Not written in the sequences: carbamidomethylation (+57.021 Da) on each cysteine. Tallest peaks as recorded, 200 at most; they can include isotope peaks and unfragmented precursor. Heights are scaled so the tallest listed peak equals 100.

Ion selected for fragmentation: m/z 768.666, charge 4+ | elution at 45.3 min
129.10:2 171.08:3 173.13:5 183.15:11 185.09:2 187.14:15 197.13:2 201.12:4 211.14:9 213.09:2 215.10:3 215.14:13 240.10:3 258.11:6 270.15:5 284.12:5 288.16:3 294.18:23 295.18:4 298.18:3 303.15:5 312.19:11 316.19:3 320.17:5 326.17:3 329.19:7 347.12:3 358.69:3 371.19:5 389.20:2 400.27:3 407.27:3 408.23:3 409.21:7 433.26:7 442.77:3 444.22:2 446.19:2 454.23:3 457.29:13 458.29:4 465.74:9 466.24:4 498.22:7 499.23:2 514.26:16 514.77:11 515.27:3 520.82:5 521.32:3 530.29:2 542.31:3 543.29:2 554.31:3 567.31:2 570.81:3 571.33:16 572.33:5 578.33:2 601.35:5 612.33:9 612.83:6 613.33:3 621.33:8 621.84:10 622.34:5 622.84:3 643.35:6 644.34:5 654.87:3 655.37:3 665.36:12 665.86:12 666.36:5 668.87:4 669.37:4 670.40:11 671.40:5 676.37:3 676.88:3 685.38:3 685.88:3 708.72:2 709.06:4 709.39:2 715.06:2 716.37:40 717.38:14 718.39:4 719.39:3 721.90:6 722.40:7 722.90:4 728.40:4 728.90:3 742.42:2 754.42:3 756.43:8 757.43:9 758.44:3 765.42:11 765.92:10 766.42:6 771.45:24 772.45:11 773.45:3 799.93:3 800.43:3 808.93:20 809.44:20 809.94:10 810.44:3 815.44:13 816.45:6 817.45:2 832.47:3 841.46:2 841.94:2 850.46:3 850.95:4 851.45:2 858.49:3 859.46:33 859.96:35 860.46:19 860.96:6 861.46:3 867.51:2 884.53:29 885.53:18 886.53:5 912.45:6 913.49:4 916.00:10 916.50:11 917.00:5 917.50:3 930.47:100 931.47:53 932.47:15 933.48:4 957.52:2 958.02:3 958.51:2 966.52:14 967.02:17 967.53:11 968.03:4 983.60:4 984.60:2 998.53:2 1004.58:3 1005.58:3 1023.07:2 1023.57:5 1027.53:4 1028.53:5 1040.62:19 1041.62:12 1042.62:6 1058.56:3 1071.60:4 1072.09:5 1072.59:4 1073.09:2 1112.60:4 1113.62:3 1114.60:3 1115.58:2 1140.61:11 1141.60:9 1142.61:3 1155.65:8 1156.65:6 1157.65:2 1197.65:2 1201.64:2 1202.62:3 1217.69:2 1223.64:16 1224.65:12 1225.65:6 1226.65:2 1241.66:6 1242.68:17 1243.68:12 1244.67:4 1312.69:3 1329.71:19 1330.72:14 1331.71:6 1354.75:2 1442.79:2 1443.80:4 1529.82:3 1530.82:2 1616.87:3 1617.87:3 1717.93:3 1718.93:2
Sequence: YRIPADVDPLTITSSLSSDGVLTVNGPRK - 99%
PTMs: none
Chemical formula: C134H223N37O45
Theoretical neutral mass: 3070.6299 Da
Bond coverage: 24 of 28
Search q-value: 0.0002
Source protein: Alpha-crystallin B chain (CRYAB, P02511)
Protein's organism: Homo sapiens
Neutral mass: 3070.635 Da
Interpreted peaks:
400.27 y3
457.29 y4
571.33 y5
670.40 y6
771.45 y7
884.53 y8
442.77 y8++
983.60 y9
1040.62 y10
520.82 y10++
1155.65 y11
578.33 y11++
1242.68 y12
1329.71 y13
665.36 y13++
1442.79 y14
721.90 y14++
1529.82 y15
765.42 y15++
1616.87 y16
808.93 y16++
859.46 y17++
916.00 y18++
966.52 y19++
1023.07 y20++
1071.60 y21++
320.17 b2
433.26 b3
601.35 b5
716.37 b6
358.69 b6++
815.44 b7
408.23 b7++
930.47 b8
465.74 b8++
1027.53 b9
514.26 b9++
1140.61 b10
570.81 b10++
1241.66 b11
621.33 b11++
1354.75 b12
728.40 b13++
1201.64 b23++
129.10 y1-H2O
554.31 y5-NH3
754.42 y7-NH3
867.51 y8-NH3
1312.69 y13-NH3
799.93 y16-H2O++
850.46 y17-H2O++
957.52 y19-H2O++
303.15 b2-NH3
912.45 b8-H2O
1223.64 b11-H2O
612.33 b11-H2O++
668.87 b12-H2O++
1112.60 a10
173.13 int SL-CO
183.15 int IP-CO
185.09 int DP-CO
187.14 int LT-CO
197.13 int LT-H2O
201.12 int SL
211.14 int IP
213.09 int DP
215.10 int DV
215.14 int LT
270.15 int SSL-H2O
284.12 int PAD
288.16 int SSL
294.18 int PLT-H2O
298.18 int TIT-H2O
312.19 int PLT
316.19 int TIT
326.17 int DPL
347.12 int SSDG
389.20 int ITSS
498.22 int PADVD
295.18 int PLT-H2O isotope
458.29 y4 isotope
466.24 b8++ isotope
499.23 int PADVD isotope
514.77 b9++ isotope
515.27 b9++ 2nd isotope
521.32 y10++ isotope
572.33 y5 isotope
612.83 b11-H2O++ isotope
613.33 b11-H2O++ 2nd isotope
621.84 b11++ isotope
622.34 b11++ 2nd isotope
622.84 b11++ 3rd isotope
665.86 y13++ isotope
666.36 y13++ 2nd isotope
669.37 b12-H2O++ isotope
671.40 y6 isotope
717.38 b6 isotope
718.39 b6 2nd isotope
719.39 b6 3rd isotope
722.40 y14++ isotope
722.90 y14++ 2nd isotope
728.90 b13++ isotope
765.92 y15++ isotope
766.42 y15++ 2nd isotope
772.45 y7 isotope
773.45 y7 2nd isotope
800.43 y16-H2O++ isotope
809.44 y16++ isotope
809.94 y16++ 2nd isotope
810.44 y16++ 3rd isotope
816.45 b7 isotope
817.45 b7 2nd isotope
850.95 y17-H2O++ isotope
851.45 y17-H2O++ 2nd isotope
859.96 y17++ isotope
860.46 y17++ 2nd isotope
860.96 y17++ 3rd isotope
885.53 y8 isotope
886.53 y8 2nd isotope
916.50 y18++ isotope
917.00 y18++ 2nd isotope
917.50 y18++ 3rd isotope
931.47 b8 isotope
932.47 b8 2nd isotope
933.48 b8 3rd isotope
958.02 y19-H2O++ isotope
958.51 y19-H2O++ 2nd isotope
967.02 y19++ isotope
967.53 y19++ 2nd isotope
968.03 y19++ 3rd isotope
984.60 y9 isotope
1023.57 y20++ isotope
1028.53 b9 isotope
1041.62 y10 isotope
1042.62 y10 2nd isotope
1072.09 y21++ isotope
1072.59 y21++ 2nd isotope
1073.09 y21++ 3rd isotope
1141.60 b10 isotope
1142.61 b10 2nd isotope
1156.65 y11 isotope
1157.65 y11 2nd isotope
1224.65 b11-H2O isotope
1225.65 b11-H2O 2nd isotope
1226.65 b11-H2O 3rd isotope
1243.68 y12 isotope
1244.67 y12 2nd isotope
1330.72 y13 isotope
1331.71 y13 2nd isotope
1443.80 y14 isotope
1530.82 y15 isotope
1617.87 y16 isotope

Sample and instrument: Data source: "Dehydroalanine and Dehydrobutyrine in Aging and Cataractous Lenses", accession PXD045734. Species: Homo sapiens. Sample details: material: lens fiber cells; extract: urea-insoluble fraction. Protease for the digest: trypsin. Instrument: Q Exactive (fragmentation by HCD).